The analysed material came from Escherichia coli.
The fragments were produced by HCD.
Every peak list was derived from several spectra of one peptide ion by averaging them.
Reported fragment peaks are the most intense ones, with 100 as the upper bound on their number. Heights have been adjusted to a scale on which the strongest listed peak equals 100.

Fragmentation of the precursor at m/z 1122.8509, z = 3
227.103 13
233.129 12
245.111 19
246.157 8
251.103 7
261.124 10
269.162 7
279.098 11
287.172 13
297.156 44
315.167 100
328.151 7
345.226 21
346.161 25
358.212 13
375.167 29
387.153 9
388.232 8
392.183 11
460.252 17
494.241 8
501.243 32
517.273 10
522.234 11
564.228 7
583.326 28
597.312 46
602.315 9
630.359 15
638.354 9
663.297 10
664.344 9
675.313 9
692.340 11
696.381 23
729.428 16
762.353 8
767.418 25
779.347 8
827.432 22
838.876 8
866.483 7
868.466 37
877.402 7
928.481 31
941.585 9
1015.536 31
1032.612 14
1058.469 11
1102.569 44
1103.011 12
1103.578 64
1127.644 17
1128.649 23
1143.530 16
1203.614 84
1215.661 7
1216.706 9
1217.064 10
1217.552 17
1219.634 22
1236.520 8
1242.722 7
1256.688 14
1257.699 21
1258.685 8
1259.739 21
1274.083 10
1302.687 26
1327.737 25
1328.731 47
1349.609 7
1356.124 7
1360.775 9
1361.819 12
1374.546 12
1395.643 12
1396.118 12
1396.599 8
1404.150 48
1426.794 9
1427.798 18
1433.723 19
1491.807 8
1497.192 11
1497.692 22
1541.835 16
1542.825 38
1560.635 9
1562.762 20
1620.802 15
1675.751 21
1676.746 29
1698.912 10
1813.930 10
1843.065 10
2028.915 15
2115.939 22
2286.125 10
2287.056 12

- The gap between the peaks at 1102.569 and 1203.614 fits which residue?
  The residue mass of threonine (T) is 101.048, which matches the gap of 101.045.

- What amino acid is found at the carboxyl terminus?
  That is arginine (R).

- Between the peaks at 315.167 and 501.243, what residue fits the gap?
  The peaks are 186.076 apart, matching tryptophan (W) with residue mass 186.079.

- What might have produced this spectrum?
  {"NSIWPYNFGLSC[Carbamidomethyl]CYVEMVTSFTAVHDVAR": "99%"}

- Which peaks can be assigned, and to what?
  246.157 y(2); 287.172 a(3); 297.156 b(3)-H2O; 315.167 b(3); 345.226 y(3); 375.167 internal-PYN; 392.183 internal-YVE; 460.252 y(4); 501.243 b(4); 522.234 internal-PYNF; 597.312 y(5); 602.315 y(11) 2+; 692.340 internal-PYNFGL; 696.381 y(6); 767.418 y(7); 868.466 y(8); 1015.536 y(9); 1102.569 y(10); 1203.614 y(11); 1302.687 y(12); 1433.723 y(13); 1562.762 y(14)

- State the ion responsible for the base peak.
  Identity of m/z 315.167: b(3) - the first 3 residues (NSI), charge 1+.

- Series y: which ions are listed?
  y2, y3, y4, y5, y6, y7, y8, y9, y10, y11, y12, y13 and y14.

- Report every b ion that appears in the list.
  b3 and b4.